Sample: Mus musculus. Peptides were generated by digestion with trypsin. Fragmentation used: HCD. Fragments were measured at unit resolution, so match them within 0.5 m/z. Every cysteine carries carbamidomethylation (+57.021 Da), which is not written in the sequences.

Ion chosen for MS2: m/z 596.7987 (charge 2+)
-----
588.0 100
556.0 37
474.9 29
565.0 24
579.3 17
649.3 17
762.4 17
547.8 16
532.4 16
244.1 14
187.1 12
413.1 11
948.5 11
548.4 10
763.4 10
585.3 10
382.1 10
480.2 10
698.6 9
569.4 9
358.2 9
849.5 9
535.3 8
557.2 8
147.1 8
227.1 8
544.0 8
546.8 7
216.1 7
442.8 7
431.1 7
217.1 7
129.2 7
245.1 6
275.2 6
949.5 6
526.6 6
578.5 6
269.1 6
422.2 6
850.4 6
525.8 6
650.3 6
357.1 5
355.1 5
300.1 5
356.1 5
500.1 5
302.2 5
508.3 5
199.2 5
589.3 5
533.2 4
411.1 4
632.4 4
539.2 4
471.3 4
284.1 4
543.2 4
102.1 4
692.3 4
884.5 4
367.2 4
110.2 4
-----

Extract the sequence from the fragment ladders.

The 2+ precursor at m/z 596.7987 corresponds to a neutral mass of 1191.583 Da.

The y ions, taken from the C-terminus, build up from water plus a proton (19.018):
y1 147.1: +128.1 = K/Q
y2 275.2: +128.1 = K/Q
y3 422.2: +147.0 = maybe F, or M(+15.99)
y4 535.3: +113.1 = L/I
y5 649.3: +114.0 = N
y6 762.4: +113.1 = L/I
y(n) 948.5: +186.1 = perhaps W, or A + D, or E + G, or S + V (order unknown)
Going from the last y ion to the whole peptide (MH+): 244.1 = perhaps D + E, or F + P, or L/I + M, or M(+15.99) + P (order unknown)

b series, read from the N-terminus, starting from a proton (1.007):
b(n) 302.2: +301.2 = perhaps D + W (order unknown)
b(n) 431.1: +128.9 = E

The complement of y 948.5 lies 57.1 from b 302.2: G

From these steps alone: <gap 244.1>GELNL<gap 147.0>(K/Q)(K/Q). Leu and Ile weigh the same, so both are written L.

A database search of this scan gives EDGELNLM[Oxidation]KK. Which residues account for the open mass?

- ED: calculated 244.070, observed 244.1
- M[Oxidation]: calculated 147.035, observed 147.0
Peptide mass: 1191.581 Da (calculated).

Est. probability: 0.99
Assigned peaks: 147.1 = y1, 275.2 = y2, 422.2 = y3, 535.3 = y4, 649.3 = y5, 762.4 = y6, 948.5 = y8, 474.9 = y8 2+, 532.4 = y9 2+, 302.2 = b3, 431.1 = b4, 632.4 = y5-NH3, 227.1 = b2-H2O, 284.1 = b3-H2O, 413.1 = b4-H2O, 102.1 = a1, 588.0 = parent-H2O 2+, 650.3 = y5 M+1, 763.4 = y6 M+1, 949.5 = y8 M+1